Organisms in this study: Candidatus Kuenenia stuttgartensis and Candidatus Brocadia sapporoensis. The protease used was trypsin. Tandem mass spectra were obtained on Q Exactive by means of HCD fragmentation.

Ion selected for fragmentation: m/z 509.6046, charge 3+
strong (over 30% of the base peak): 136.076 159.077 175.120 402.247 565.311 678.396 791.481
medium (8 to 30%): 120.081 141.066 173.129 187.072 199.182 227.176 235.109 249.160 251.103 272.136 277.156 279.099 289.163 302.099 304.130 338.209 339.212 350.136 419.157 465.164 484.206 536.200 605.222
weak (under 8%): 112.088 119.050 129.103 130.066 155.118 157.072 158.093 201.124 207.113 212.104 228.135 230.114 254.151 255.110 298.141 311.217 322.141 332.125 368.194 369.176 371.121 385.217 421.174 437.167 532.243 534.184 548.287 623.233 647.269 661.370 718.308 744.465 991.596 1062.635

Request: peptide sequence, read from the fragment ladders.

The uncharged mass of the precursor at m/z 509.6046 (3+) is 1525.792 Da.

y ions: C-terminus first, starting mass water plus a proton (19.018):
y1 175.120: +156.102 = R
y2 289.163: +114.043 = N
y3 402.247: +113.084 = L/I
y4 565.311: +163.064 = Y
y5 678.396: +113.085 = L/I
y6 791.481: +113.085 = L/I
y8 991.596: +200.115 = a gap consistent with L/I + S, or T + V
y9 1062.635: +71.039 = A
Last y -> MH+ (whole peptide): 464.16 = residues left unassigned

Starting from a proton (1.007), the b series reads from the N-terminus:
b 187.072: +186.065 = a gap consistent with W, or A + D, or E + G
b 302.099: +115.027 = D
b 465.164: +163.065 = Y
b 536.200: +71.036 = A
b 623.233: +87.033 = S

The complement of y 791.481 lies 113.09 from b 623.233: L/I

The steps fix [gap 186.065]DYASLLLYLNR, where a mass stands for residues that they leave open. Read L as L or I.

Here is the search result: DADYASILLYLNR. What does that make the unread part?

- DA: calculated 186.064, observed 186.065
Peptide mass: 1525.778 Da (calculated).

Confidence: very high
Explained peaks:
| m/z | ion |
|---|---|
| 565.311 | y4 |
| 136.076 | imm(Y) |
| 678.396 | y5 |
| 159.077 | a2 |
| 402.247 | y3 |
| 175.120 | y1 |
| 791.481 | y6 |
| 302.099 | b3 |
| 187.072 | b2 |
| 272.136 | y2-NH3 |
| 251.103 | internal DY-CO |
| 249.160 | internal LY-CO |
| 289.163 | y2 |
| 199.182 | internal IL-CO |
| 279.099 | internal DY |
| 605.222 | b6-H2O |
| 277.156 | internal LY |
| 350.136 | internal ADY |
| 304.130 | internal YAS-H2O |
| 235.109 | internal YA |
| 536.200 | b5 |
| 227.176 | internal IL |
| 465.164 | b4 |
| 173.129 | internal SI-CO |
| 548.287 | y4-NH3 |
| 385.217 | y3-NH3 |
| 623.233 | b6 |
| 437.167 | a4 |
| 158.093 | y1-NH3 |
| 207.113 | internal YA-CO |
| 201.124 | internal SI |
| 718.308 | b7-H2O |
| 991.596 | y8 |
| 322.141 | internal YAS |
| 661.370 | y5-NH3 |
| 1062.635 | y9 |
| 112.088 | imm(R-NH3) |
| 421.174 | internal ADYA |
| 228.135 | internal LN |